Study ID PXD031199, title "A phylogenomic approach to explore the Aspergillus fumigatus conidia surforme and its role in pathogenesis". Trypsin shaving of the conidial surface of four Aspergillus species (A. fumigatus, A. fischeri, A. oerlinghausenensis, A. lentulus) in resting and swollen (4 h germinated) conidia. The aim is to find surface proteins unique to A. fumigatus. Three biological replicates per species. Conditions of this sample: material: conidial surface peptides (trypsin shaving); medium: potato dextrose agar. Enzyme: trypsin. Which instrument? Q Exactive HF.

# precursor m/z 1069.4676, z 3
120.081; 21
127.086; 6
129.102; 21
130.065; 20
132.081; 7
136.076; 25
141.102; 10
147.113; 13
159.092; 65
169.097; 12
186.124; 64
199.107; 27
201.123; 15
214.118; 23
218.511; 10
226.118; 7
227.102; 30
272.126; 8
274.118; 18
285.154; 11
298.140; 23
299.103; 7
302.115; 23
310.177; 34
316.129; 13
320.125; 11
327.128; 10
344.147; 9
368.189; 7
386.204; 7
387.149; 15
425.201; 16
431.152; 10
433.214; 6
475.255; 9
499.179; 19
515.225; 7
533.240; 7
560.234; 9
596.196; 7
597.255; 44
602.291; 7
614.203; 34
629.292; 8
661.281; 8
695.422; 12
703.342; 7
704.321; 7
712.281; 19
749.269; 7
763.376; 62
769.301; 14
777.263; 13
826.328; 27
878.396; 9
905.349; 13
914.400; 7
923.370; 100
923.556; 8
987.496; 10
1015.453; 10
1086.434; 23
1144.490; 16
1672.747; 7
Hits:
* NVATM[+15.9949]INNLGFDGVDIDWEYPGGN[+0.9840]GDDYK (firm, 99%)
Modified residues: oxidation on M5 and deamidation on N24
Chemical formula: C140H200N34O51S
Theoretical neutral mass: 3205.3822 Da
Matched intensity: 63%
Backbone bonds with an ion: 14 of 28
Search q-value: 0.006
Order not shown by the fragments: N1-V2, I6-L9, G10-E19, G25-D26
Peak assignments: imm F at 120.081, y1-H2O at 129.102, imm Y at 136.076, y1 at 147.113, imm W at 159.092, a2 at 186.124, b2 at 214.118, int(DGV) at 272.126, int(DW-CO) at 274.118, b3 at 285.154, int(DW) at 302.115, y2 at 310.177, int(WE) at 316.129, int(GFD) at 320.125, int(PGGN[+0.9840]) at 327.128, int(DID) at 344.147, b4-H2O at 368.189, b4 at 386.204, int(DGVD) at 387.149, y3 at 425.201, int(ATM[+15.9949]I) at 433.214, int(PGGN[+0.9840]GD) at 499.179, b5-H2O at 515.225, b5 at 533.240, y5 at 597.255, b6-NH3 at 629.292, y6 at 712.281, y7 at 769.301, y8 at 826.328, y9-H2O at 905.349, y9 at 923.370, b9 at 987.496, y10 at 1086.434